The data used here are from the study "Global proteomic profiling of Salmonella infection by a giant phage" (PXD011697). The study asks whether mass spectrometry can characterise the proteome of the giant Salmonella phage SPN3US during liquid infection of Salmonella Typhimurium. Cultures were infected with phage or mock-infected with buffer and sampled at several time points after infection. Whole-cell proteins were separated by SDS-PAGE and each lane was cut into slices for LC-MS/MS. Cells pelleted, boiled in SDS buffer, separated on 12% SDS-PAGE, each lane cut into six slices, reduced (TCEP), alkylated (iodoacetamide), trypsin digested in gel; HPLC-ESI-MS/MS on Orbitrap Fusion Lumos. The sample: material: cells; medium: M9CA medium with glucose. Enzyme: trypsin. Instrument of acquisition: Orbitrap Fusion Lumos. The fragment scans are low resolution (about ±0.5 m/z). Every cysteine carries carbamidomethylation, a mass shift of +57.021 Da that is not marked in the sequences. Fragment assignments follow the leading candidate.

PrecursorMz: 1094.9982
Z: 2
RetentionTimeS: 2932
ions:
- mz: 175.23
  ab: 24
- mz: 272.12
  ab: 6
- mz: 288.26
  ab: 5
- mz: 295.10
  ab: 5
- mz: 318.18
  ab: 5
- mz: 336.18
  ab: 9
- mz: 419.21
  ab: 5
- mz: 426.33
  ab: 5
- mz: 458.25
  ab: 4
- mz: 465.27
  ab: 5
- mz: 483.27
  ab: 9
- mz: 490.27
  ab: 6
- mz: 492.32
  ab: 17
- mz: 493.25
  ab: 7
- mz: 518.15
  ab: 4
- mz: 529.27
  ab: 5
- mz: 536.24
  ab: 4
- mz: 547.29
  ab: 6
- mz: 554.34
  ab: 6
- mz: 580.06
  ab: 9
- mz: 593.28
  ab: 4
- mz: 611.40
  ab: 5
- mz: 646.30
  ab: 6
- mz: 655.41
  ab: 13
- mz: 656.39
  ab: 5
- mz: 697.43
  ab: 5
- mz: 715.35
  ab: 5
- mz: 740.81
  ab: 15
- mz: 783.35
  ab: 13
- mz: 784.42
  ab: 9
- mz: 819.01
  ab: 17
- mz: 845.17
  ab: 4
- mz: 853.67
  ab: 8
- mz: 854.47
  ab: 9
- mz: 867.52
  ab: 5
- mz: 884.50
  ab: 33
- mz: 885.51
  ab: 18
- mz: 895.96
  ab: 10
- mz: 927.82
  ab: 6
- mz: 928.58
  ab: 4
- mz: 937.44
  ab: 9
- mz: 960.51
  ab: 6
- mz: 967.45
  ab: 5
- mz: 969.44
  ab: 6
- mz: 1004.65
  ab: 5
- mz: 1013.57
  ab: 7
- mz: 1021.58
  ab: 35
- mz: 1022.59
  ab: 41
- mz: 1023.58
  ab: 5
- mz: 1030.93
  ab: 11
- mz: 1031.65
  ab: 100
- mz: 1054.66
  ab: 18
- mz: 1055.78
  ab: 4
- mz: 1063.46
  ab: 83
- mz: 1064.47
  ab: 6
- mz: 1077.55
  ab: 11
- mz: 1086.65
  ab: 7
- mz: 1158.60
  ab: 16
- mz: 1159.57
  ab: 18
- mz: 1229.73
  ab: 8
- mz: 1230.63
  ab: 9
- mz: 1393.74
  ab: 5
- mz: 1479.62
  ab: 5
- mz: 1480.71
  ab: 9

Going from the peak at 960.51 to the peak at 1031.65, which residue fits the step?
Observed difference: 71.14. Matching residue: alanine (A). Residue mass: 71.04.

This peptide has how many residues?
Number of residues: 19.

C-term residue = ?
It is arginine (R).

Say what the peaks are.
175.23 y1 +R; 288.26 y2 +L; 492.32 y4 +GF; 655.41 y5 +Y; 783.35 y6 +Q; 884.50 y7 +T; 1021.58 y8 +H; 1158.60 y9 +H; 580.06 y9++; 1229.73 y10 +A; 1479.62 y12 +SY; 740.81 y12++; 336.18 b3 +STM(+15.99); 483.27 b4 +M(+15.99); 554.34 b5 +A; 611.40 b6 +G; 960.51 b9 +VSY; 1031.65 b10 +A; 867.52 y7-NH3; 1004.65 y8-NH3; 318.18 b3-H2O; 465.27 b4-H2O; 536.24 b5-H2O; 593.28 b6-H2O; 1013.57 b10-H2O; 493.25 y4 isotope; 656.39 y5 isotope; 784.42 y6 isotope; 885.51 y7 isotope

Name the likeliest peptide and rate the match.
1. STM(+15.99)M(+15.99)AGVSYAHHTQYGFLR [99%]

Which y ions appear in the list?
y1, y2, y4, y5, y6, y7, y8, y9, y10 and y12.

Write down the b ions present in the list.
b3, b4, b5, b6, b9 and b10.